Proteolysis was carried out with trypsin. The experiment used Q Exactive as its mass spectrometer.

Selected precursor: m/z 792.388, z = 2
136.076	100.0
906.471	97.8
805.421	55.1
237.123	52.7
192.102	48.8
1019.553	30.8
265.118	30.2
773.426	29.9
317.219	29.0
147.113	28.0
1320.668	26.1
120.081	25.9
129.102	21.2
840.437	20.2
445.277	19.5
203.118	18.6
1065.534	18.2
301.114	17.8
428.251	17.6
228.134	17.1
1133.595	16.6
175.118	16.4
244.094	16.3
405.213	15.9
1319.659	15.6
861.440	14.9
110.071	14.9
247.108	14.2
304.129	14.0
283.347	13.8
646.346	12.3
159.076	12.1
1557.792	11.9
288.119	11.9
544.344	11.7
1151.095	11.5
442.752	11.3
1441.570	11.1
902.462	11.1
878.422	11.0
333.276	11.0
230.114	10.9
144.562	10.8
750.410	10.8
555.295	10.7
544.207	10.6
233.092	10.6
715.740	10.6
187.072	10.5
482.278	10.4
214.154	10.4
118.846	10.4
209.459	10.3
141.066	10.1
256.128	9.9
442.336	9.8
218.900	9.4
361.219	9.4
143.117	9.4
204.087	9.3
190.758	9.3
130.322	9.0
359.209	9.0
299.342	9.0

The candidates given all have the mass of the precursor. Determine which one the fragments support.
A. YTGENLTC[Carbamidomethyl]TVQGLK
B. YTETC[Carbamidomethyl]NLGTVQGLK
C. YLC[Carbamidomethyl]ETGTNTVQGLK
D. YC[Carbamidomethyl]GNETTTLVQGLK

The answer is A.

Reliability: 99%
Fragment annotation: y1-H2O (129.102) | imm(Y) (136.076) | internal TG-H2O (141.066) | y1 (147.113) | internal TG (159.076) | internal GE (187.072) | internal NL (228.134) | a2 (237.123) | internal EN (244.094) | b2-H2O (247.108) | b2 (265.118) | internal TGE (288.119) | internal GEN (301.114) | b3-H2O (304.129) | y3 (317.219) | y4-NH3 (428.251) | y4 (445.277) | y5 (544.344) | y7 (805.421) | y8 (906.471) | y9 (1019.553) | y10 (1133.595) | y12 (1319.659)